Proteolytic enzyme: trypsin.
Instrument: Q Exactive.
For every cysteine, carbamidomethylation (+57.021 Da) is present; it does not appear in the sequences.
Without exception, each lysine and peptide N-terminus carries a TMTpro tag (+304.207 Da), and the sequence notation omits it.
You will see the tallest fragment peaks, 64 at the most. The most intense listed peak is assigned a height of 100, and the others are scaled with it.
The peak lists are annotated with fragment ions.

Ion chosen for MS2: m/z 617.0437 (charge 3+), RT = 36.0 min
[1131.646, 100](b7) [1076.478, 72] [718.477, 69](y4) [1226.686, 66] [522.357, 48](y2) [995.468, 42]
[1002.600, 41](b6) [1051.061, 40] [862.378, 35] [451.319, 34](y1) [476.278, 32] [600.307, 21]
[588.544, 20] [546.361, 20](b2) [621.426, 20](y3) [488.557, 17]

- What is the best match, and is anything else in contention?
  IQRATQEPVAK
Match confidence: 99%